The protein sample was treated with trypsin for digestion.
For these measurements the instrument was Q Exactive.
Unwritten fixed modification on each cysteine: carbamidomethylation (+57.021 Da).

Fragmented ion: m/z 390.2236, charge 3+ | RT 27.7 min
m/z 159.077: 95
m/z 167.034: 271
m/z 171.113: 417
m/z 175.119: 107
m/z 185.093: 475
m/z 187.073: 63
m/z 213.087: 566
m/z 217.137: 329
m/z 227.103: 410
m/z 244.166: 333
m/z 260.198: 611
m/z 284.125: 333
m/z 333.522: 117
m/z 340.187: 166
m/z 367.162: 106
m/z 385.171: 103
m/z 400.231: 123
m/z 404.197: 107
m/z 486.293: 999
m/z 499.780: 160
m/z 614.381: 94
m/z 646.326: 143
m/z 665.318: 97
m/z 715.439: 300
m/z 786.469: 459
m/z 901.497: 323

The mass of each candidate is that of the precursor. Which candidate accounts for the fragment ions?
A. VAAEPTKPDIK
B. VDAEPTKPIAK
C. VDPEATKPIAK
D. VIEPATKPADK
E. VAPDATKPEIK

Candidate E. Looking at matched b and y ions, we get 3 for A, 0 for B, 0 for C, 0 for D and 8 for E.

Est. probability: 99%
Identified fragments:
159.077 → internal DA-CO
171.113 → b2
185.093 → internal PD-CO
187.073 → internal DA
213.087 → internal PD
227.103 → internal PE
260.198 → y2
284.125 → internal APD
333.522 → y9 3+
340.187 → internal PEI
385.171 → internal PDAT
486.293 → y4
499.780 → y9 2+
614.381 → y5
715.439 → y6
786.469 → y7
901.497 → y8